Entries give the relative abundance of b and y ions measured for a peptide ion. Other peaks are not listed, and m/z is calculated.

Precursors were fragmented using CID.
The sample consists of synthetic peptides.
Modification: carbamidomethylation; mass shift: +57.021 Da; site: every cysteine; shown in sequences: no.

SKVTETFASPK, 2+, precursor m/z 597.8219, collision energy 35
216.134 29 b2
244.166 22 y2
273.150 1 b5 2+
275.155 2 y5 2+
315.203 26 b3
331.198 17 y3
390.200 2 y7 2+
397.208 11 b7 2+
402.235 5 y4
416.250 10 b4
432.727 5 b8 2+
476.243 16 b9 2+
490.258 25 y9 2+
524.769 15 b10 2+
545.293 25 b5
549.303 12 y5
554.306 22 y10 2+
646.341 3 b6
650.351 21 y6
779.393 22 y7
793.409 5 b7
864.446 27 b8
880.441 92 y8
951.478 23 b9
979.509 100 y9
1048.531 9 b10

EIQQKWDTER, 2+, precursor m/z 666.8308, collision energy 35
243.134 1 b2
304.162 5 y2
371.193 5 b3
405.209 50 y3
407.216 1 b6 2+
417.709 1 y6 2+
499.251 4 b4
515.254 1 b8 2+
520.236 38 y4
545.767 14 y8 2+
602.309 33 y9 2+
627.346 6 b5
706.315 100 y5
813.425 8 b6
834.410 47 y6
928.452 31 b7
962.469 29 y7
1029.500 2 b8
1090.528 8 y8
1158.543 5 b9
1203.612 1 y9

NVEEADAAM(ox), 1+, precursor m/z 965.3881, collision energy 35
308.127 1 y3
343.161 3 b3
423.154 6 y4
472.204 5 b4
494.192 7 y5
543.241 9 b5
623.234 14 y6
658.268 22 b6
729.305 50 b7
752.277 14 y7
800.342 100 b8
851.345 2 y8